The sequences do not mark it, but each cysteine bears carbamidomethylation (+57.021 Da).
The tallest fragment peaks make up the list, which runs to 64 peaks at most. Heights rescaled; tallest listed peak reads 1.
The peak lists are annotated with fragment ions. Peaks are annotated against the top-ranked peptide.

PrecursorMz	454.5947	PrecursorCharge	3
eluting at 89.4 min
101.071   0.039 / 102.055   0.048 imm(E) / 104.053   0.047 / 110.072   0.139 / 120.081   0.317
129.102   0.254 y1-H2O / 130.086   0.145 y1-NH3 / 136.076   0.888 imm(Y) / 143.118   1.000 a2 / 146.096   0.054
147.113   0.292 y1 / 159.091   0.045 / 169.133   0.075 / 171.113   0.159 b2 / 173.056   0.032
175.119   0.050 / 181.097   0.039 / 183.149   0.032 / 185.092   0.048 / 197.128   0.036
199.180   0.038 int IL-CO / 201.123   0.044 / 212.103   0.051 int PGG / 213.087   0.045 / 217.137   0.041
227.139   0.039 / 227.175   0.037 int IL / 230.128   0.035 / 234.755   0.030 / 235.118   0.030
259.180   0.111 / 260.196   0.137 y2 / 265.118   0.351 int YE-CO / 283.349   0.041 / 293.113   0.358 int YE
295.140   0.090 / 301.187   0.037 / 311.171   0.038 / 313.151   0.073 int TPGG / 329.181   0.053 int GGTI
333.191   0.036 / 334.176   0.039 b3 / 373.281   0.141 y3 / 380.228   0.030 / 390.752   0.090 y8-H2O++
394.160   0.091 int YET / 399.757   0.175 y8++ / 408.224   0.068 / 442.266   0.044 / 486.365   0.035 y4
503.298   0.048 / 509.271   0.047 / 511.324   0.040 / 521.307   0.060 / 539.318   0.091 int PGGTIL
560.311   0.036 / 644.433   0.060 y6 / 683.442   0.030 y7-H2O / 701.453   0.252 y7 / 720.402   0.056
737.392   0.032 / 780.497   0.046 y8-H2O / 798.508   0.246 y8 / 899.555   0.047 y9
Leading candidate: GIYETPGGTILLK
Conf.: 99%
Other contenders: none in contention
Modified residues: none; Calculated monoisotopic mass: 1360.7602 Da; Intensity explained: 72%; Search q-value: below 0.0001; Measured neutral mass: 1360.762 Da

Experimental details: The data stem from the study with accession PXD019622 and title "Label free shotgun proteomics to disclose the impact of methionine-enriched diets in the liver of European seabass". Sample: Dicentrarchus labrax. Conditions of this sample: material: liver; time: 85 days of feeding. Cleaved with trypsin. Recorded on Q Exactive.